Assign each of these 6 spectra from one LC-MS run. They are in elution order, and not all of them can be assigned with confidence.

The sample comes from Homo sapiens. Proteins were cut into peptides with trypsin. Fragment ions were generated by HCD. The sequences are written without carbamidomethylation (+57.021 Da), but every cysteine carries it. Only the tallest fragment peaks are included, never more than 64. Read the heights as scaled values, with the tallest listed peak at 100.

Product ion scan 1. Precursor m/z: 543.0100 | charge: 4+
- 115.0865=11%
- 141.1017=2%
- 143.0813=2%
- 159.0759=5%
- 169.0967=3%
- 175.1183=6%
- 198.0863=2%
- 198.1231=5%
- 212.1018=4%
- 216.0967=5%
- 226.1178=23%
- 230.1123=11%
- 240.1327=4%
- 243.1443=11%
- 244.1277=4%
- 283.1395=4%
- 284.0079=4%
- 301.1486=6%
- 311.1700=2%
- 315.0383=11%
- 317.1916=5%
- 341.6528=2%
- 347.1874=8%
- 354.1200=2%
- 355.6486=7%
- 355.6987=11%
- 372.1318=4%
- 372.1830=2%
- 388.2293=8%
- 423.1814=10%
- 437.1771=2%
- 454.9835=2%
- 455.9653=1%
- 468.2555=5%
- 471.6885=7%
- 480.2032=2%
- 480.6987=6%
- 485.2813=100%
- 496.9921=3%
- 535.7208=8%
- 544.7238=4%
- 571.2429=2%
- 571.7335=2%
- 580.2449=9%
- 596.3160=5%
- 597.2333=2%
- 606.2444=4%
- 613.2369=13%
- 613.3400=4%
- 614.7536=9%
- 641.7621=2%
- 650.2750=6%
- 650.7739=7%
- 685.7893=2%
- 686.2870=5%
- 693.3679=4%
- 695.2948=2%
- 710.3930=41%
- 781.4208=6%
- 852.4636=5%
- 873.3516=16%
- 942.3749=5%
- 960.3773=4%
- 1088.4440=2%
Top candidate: M(+15.99)SHPSGPYSQASAAAPQPAAAR
Confidence: confident
Alternative assignments: none close
Peak identities: 115.0865: int AA-CO | 141.1017: int AP-CO | 143.0813: int AA | 159.0759: int AS | 169.0967: int AP | 175.1183: y1 | 198.0863: int SQ-H2O | 198.1231: int PQ-CO | 212.1018: int ASA-H2O | 216.0967: int SQ | 226.1178: int PQ | 230.1123: int ASA | 240.1327: int AAP | 243.1443: y5^2 | 301.1486: int ASAA | 311.1700: int AAAP | 317.1916: y3 | 347.1874: y7-NH3^2 | 354.1200: b3-H2O | 355.6486: b7^2 | 355.6987: y7^2 | 372.1318: b3 | 388.2293: y4 | 437.1771: b8^2 | 468.2555: y5-NH3 | 471.6885: b9-H2O^2 | 480.6987: b9^2 | 485.2813: y5 | 535.7208: b10-H2O^2 | 544.7238: b10^2 | 571.2429: b11-H2O^2 | 571.7335: b11-NH3^2 | 580.2449: b11^2 | 596.3160: y6-NH3 | 613.2369: b6 | 613.3400: y6 | 614.7536: b12-H2O^2 | 650.2750: b13-H2O^2 | 650.7739: b13-H2O^2+i | 685.7893: b14-H2O^2 | 686.2870: b14-NH3^2 | 693.3679: y7-NH3 | 710.3930: y7 | 781.4208: y8 | 852.4636: y9 | 873.3516: b8 | 942.3749: b9-H2O | 960.3773: b9 | 1088.4440: b10

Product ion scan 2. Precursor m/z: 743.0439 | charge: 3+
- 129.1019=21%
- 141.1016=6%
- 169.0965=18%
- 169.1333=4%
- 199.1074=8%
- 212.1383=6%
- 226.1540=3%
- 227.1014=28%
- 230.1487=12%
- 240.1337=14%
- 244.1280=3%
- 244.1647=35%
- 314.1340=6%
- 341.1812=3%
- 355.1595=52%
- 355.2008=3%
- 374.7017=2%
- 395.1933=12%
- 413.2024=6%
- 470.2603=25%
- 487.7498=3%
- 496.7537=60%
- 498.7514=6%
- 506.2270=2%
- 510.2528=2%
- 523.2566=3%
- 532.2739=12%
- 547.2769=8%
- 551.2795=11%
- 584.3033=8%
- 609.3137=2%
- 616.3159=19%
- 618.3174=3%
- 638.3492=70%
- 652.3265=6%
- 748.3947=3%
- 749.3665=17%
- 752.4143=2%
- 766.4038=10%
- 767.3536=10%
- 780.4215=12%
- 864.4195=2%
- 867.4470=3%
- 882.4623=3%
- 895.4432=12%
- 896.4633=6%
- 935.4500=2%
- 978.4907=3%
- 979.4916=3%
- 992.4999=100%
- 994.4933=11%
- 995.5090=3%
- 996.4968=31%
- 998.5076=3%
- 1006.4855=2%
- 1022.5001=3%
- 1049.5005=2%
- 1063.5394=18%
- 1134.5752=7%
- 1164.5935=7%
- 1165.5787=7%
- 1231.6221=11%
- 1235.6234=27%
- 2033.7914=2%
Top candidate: TKPQQ(+0.98)PVSEPAAPEQPAPEPK
Confidence: possible
Alternative assignments: TKPQ(+0.98)QPVSEPAAPEQPAPEPK, possible
These differ only in where the modification sits.
Peak identities (first sequence): 129.1019: y1-H2O | 141.1016: int PA-CO | 169.0965: int PA | 199.1074: int Q(+0.98)P-CO | 212.1383: b2-H2O | 226.1540: y2-H2O | 227.1014: int Q(+0.98)P | 230.1487: b2 | 240.1337: int PAA | 244.1647: y2 | 314.1340: int SEP | 341.1812: b6^2 | 355.1595: int PQQ(+0.98) | 355.2008: y3-H2O | 374.7017: y7-H2O^2 | 395.1933: int PAPE | 413.2024: int Q(+0.98)PVS | 470.2603: y4 | 487.7498: y9-H2O^2 | 496.7537: y9^2 | 498.7514: b9^2 | 510.2528: int PVSEP | 532.2739: y10^2 | 547.2769: b10^2 | 551.2795: int PQQ(+0.98)PV | 584.3033: b5 | 609.3137: b12-H2O^2 | 616.3159: y12^2 | 618.3174: b12^2 | 638.3492: y6 | 748.3947: y7-H2O | 766.4038: y7 | 780.4215: b7 | 867.4470: b8 | 895.4432: y8 | 978.4907: b9-H2O | 979.4916: b9-H2O+i | 992.4999: y9 | 996.4968: b9 | 1063.5394: y10 | 1134.5752: y11 | 1164.5935: b11 | 1231.6221: y12 | 1235.6234: b12

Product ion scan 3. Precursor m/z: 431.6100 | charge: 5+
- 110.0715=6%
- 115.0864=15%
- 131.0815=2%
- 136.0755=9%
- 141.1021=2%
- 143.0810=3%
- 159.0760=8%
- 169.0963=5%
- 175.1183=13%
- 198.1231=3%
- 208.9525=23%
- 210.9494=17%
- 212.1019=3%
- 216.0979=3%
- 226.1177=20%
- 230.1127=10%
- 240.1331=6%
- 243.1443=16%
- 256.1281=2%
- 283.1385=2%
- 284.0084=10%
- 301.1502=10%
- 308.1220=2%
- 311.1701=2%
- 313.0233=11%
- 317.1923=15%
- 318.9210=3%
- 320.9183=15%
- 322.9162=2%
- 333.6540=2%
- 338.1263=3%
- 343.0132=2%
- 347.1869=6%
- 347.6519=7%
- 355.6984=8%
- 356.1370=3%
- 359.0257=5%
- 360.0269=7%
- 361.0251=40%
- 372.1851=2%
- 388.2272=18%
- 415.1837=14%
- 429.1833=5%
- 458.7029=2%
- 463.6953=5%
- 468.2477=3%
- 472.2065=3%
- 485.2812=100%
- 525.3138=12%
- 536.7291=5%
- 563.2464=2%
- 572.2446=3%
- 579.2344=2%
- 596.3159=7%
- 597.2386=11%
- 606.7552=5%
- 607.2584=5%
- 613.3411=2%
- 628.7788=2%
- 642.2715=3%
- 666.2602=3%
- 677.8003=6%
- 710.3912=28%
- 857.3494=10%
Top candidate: MSHPSGPYSQASAAAPQPAAAR with an M+1 precursor
Confidence: probable
Alternative assignments: none close
Peak identities: 110.0715: imm(H) | 115.0864: int AA-CO | 131.0815: int AS-CO | 136.0755: imm(Y) | 141.1021: int AP-CO | 143.0810: int AA | 159.0760: int AS | 169.0963: int AP | 175.1183: y1 | 198.1231: int PQ-CO | 212.1019: int ASA-H2O | 216.0979: int SQ | 226.1177: int PQ | 230.1127: int ASA | 240.1331: int AAP | 243.1443: y5^2 | 301.1502: int ASAA | 311.1701: int AAAP | 317.1923: y3 | 338.1263: b3-H2O | 347.1869: y7-NH3^2 | 347.6519: b7^2 | 355.6984: y7^2 | 356.1370: b3 | 388.2272: y4 | 429.1833: b8^2 | 463.6953: b9-H2O^2 | 468.2477: y5-NH3 | 485.2812: y5 | 536.7291: b10^2 | 563.2464: b11-H2O^2 | 572.2446: b11^2 | 579.2344: b6-H2O | 596.3159: y6-NH3 | 597.2386: b6 | 606.7552: b12-H2O^2 | 607.2584: b12-H2O^2+i | 613.3411: y6 | 642.2715: b13-H2O^2 | 677.8003: b14-H2O^2 | 710.3912: y7 | 857.3494: b8

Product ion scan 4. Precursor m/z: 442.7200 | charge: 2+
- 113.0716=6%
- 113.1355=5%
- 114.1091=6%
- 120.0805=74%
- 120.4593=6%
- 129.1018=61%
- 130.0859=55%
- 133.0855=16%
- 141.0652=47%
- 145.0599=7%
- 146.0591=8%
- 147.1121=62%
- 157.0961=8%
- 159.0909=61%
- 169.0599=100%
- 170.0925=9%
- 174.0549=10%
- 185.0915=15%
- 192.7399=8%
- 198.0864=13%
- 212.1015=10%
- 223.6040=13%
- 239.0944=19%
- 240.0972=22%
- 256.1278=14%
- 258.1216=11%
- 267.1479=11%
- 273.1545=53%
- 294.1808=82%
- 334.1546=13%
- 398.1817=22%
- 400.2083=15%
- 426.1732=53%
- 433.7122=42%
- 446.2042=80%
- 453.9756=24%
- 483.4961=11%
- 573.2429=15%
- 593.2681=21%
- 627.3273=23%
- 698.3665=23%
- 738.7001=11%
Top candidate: (+42.01)-SGAWFFK
Confidence: probable
Alternative assignments: none close
Peak identities: 120.0805: imm(F) | 129.1018: y1-H2O | 130.0859: y1-NH3 | 147.1121: y1 | 159.0909: imm(W) | 169.0599: b2-H2O | 240.0972: b3-H2O | 258.1216: int AW | 294.1808: y2 | 334.1546: int WF | 426.1732: b4-H2O | 433.7122: precursor-H2O^2 | 573.2429: b5-H2O | 627.3273: y4 | 698.3665: y5

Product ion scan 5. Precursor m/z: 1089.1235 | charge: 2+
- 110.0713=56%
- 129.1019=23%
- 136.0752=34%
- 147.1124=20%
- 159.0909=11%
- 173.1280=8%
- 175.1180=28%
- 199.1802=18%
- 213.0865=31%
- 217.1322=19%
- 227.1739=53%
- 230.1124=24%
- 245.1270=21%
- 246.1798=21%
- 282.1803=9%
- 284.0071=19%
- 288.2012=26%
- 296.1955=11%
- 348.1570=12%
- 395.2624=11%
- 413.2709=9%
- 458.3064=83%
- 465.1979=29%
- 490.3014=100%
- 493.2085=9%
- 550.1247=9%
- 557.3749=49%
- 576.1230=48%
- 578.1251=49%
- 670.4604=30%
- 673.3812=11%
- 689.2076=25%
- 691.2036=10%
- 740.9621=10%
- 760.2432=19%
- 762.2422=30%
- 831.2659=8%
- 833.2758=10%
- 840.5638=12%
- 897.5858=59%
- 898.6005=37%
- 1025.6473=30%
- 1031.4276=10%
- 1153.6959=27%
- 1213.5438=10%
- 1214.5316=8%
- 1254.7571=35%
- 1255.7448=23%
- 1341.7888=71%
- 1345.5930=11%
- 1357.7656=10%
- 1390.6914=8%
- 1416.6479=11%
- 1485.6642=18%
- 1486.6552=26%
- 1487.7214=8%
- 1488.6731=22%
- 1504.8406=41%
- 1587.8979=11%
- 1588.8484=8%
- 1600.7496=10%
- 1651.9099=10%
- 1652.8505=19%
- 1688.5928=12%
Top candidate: ILVSLM(+15.99)YSTQQGGLIVGIIR
Confidence: confident
Alternative assignments: none close
Peak identities: 136.0752: imm(Y) | 175.1180: y1 | 199.1802: a2 | 227.1739: b2 | 230.1124: int TQ | 288.2012: y2 | 348.1570: int SLM(+15.99) | 395.2624: b4-H2O | 413.2709: b4 | 458.3064: y4 | 557.3749: y5 | 670.4604: y6 | 840.5638: y8 | 897.5858: y9 | 1025.6473: y10 | 1153.6959: y11 | 1254.7571: y12 | 1341.7888: y13 | 1504.8406: y14

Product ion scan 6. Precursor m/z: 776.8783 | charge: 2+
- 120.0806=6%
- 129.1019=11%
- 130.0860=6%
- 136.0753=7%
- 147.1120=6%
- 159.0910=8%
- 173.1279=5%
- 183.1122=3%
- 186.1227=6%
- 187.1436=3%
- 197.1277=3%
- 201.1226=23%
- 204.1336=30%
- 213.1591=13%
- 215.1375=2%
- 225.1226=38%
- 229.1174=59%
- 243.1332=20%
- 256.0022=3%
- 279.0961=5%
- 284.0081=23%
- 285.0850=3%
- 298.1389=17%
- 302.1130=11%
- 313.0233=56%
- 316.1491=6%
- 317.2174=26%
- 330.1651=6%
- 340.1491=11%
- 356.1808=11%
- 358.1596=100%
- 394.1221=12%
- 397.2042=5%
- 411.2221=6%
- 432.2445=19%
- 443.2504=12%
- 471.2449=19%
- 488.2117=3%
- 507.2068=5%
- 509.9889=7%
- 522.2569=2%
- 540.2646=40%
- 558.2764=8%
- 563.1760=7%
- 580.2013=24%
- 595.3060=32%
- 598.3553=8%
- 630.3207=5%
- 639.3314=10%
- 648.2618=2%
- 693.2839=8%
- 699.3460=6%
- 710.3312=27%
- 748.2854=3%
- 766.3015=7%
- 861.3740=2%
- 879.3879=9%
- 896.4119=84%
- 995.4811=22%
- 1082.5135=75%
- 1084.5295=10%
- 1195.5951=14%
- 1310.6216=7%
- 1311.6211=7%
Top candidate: (+42.01)-SLDISVWDYDIGK
Confidence: confident
Alternative assignments: none close
Peak identities: 129.1019: y1-H2O | 130.0860: y1-NH3 | 136.0753: imm(Y) | 147.1120: y1 | 159.0910: imm(W) | 173.1279: int IS-CO | 183.1122: int IS-H2O | 186.1227: y2-H2O | 201.1226: int IS | 204.1336: y2 | 215.1375: a2 | 225.1226: b2-H2O | 229.1174: int LD | 243.1332: b2 | 279.0961: int DY | 298.1389: int DIS-H2O | 302.1130: int WD | 316.1491: int DIS | 317.2174: y3 | 330.1651: a3 | 340.1491: b3-H2O | 358.1596: b3 | 394.1221: int DYD | 432.2445: y4 | 443.2504: a4 | 471.2449: b4 | 488.2117: int SVWD | 507.2068: int DYDI | 540.2646: b5-H2O | 558.2764: b5 | 580.2013: int WDYD | 595.3060: y5 | 639.3314: b6-H2O | 710.3312: y6 | 879.3879: y7-NH3 | 896.4119: y7 | 995.4811: y8 | 1082.5135: y9 | 1195.5951: y10 | 1310.6216: y11 | 1311.6211: y11+i